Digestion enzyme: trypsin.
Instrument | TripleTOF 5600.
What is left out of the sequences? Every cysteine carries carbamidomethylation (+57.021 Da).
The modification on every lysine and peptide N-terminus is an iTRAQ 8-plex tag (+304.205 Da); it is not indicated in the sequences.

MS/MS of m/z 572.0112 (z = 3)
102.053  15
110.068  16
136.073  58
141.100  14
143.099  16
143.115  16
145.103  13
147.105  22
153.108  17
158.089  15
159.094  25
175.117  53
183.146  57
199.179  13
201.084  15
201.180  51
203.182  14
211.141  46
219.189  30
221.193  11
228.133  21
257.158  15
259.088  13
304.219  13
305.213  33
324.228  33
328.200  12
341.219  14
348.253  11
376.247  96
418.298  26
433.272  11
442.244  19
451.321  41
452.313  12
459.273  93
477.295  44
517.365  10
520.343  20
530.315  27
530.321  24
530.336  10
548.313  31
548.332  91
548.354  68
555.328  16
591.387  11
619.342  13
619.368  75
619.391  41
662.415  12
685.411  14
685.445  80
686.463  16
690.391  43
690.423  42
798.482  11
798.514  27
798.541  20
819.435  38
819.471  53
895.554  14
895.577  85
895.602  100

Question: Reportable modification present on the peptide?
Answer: Negative.

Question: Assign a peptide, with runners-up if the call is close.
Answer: ATAAAEPLLLNAVR
Confidence: 0.99

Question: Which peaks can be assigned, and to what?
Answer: y1 at 175.117; y7 at 798.514; y8 at 895.577; b1 at 376.247; b2 at 477.295; b3 at 548.332; b4 at 619.368; b6 at 819.435; y1-NH3 at 158.089; y2-NH3 at 257.158; y3-NH3 at 328.200; y4-NH3 at 442.244; y5-NH3 at 555.328; b3-H2O at 530.321; a1 at 348.253; a3 at 520.343; int PLL at 324.228; int LLN at 341.219; imm(E) at 102.053; intact tag at 305.213